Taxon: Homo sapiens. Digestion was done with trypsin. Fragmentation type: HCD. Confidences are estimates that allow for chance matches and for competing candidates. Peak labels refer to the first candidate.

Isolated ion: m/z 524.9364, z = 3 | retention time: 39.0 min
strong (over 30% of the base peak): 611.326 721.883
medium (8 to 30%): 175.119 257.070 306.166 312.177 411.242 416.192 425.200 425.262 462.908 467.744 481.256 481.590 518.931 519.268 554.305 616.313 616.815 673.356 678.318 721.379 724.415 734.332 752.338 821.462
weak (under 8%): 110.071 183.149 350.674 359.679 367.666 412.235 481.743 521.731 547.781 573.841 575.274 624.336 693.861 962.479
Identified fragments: 175.119 = y1 +R, 312.177 = y2 +H, 425.262 = y3 +L, 554.305 = y4 +E, 611.326 = y5 +G, 306.166 = y5²⁺, 724.415 = y6 +L, 821.462 = y7 +P, 547.781 = y10²⁺ +EGS, 616.313 = y11²⁺ +H, 721.379 = y13²⁺ +PL, 481.256 = y13³⁺, 752.338 = b7, 425.200 = b8²⁺ +P, 962.479 = b9 +L, 481.743 = b9²⁺, 734.332 = b7-H2O, 367.666 = b7-H2O²⁺, 416.192 = b8-H2O²⁺, 518.931 = p-H2O³⁺, 519.268 = p-NH3³⁺, 110.071 = imm(H), 481.590 = y13³⁺+i, 616.815 = y11²⁺+i, 721.883 = y13²⁺+i
Best hit: MPLHEGSPLGELHR
Confidence: 0.99
Mods: none
Monoisotopic mass: 1571.7878 Da
Error: -0.3 ppm
Cleavages seen: 10 of 13
Protein: U7 snRNA-associated Sm-like protein LSm11 (LSM11, P83369)
Location: 148-161
Residues whose order the peaks leave open: P2-L3, E5-S7